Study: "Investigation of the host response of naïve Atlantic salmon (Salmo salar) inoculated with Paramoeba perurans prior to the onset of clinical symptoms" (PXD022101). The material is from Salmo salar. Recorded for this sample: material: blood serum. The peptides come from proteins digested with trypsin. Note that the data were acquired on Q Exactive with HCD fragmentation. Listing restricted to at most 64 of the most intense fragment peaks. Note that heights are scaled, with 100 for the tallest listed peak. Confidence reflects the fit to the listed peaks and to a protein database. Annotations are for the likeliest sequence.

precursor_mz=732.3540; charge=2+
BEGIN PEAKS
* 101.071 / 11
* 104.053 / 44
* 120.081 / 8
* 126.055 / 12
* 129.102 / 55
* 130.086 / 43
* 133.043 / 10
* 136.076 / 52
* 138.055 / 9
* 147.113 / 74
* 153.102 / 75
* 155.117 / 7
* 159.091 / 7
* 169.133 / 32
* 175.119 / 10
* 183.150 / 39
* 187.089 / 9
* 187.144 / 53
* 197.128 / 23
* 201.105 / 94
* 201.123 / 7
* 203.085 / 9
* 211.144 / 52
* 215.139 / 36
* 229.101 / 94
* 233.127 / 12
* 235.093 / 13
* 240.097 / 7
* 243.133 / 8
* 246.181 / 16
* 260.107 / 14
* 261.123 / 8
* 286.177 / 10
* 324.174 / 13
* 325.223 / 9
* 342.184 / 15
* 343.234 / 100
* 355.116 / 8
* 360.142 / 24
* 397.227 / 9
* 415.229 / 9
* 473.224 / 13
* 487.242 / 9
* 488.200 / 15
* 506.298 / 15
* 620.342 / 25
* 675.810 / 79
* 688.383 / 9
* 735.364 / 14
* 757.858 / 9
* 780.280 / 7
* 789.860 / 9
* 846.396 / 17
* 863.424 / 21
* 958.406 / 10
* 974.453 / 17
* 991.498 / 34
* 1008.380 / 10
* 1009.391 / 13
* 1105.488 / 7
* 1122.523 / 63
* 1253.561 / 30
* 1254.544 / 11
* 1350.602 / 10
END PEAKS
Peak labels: {"343.234": "y3", "201.105": "int PM-CO", "229.101": "int PM", "675.810": "y11^2", "147.113": "y1", "1122.523": "y9", "129.102": "y1-H2O", "136.076": "Y immonium", "211.144": "b2", "104.053": "M immonium", "130.086": "y1-NH3", "183.150": "a2", "169.133": "int PV-CO", "1253.561": "y10", "620.342": "y5", "360.142": "int PMM", "197.128": "int PV", "863.424": "y7", "974.453": "y8-NH3", "846.396": "y7-NH3", "246.181": "y2", "506.298": "y4", "488.200": "int PMMQ", "342.184": "b3", "735.364": "y6", "260.107": "int MQ", "324.174": "b3-H2O", "473.224": "b4", "233.127": "int YP-CO", "101.071": "Q immonium", "958.406": "b8", "1350.602": "y11", "325.223": "y3-H2O", "487.242": "y8-H2O^2", "261.123": "int YP", "1105.488": "y9-NH3"}
Ranking:
  IPMMQQDNYPVK	confident
Monoisotopic mass: 1462.6949 Da; Matched intensity: 74%; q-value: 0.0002; Protein: Pigment epithelium-derived factor (LOC106603571, A0A1S3RKU6); Species: Salmo salar; Measured neutral mass: 1462.693 Da